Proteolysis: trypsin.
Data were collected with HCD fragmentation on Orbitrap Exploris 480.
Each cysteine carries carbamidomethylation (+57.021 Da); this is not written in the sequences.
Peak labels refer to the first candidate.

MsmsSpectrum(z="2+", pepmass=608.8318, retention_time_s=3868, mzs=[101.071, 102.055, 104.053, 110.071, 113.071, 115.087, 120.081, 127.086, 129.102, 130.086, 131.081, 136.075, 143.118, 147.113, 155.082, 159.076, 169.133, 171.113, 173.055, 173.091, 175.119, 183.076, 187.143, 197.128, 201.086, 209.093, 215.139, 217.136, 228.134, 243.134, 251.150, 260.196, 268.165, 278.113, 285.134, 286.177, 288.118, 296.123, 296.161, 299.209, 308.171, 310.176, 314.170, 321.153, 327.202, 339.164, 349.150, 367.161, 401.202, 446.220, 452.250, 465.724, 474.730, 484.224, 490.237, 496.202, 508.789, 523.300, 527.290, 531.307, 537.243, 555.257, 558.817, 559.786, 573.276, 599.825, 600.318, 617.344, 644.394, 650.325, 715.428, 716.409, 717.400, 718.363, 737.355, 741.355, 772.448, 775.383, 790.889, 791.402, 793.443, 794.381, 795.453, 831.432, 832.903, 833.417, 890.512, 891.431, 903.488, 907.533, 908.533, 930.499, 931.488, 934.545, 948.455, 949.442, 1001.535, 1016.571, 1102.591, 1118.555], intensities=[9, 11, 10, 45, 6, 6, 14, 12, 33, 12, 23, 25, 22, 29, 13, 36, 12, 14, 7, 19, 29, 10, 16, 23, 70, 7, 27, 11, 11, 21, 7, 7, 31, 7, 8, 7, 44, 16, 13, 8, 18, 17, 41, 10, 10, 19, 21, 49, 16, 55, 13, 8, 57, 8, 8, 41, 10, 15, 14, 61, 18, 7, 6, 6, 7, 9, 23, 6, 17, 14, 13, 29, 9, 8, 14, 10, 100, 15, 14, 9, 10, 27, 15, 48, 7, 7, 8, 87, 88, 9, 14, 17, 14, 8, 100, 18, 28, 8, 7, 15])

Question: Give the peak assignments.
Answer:
175.119,y_1 +R
531.307,y_4 +PMK
644.394,y_5 +I
715.428,y_6 +A
772.448,y_7 +G
903.488,y_8 +M
452.250,y_8++
1016.571,y_9 +I
508.789,y_9++
201.086,b_2 +EA
314.170,b_3 +I
573.276,b_6 +MGA
183.076,b_2-H2O
296.161,b_3-H2O
484.224,b_5-H2O
555.257,b_6-H2O
102.055,a_1
173.091,a_2
286.177,a_3
599.825,prec-H2O++
600.318,prec-NH3++
104.053,imm. M

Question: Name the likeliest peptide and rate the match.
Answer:
  EAIMGAIPMKR - 99%
Probable second peptide in the scan: VGIGPGSICTTR/2 at m/z 609.32, with b_4 327.202, y_4 537.243, y_5 650.325, y_6 737.355, y_7 794.381, y_8 891.431, y_9 948.455, y_11 1118.555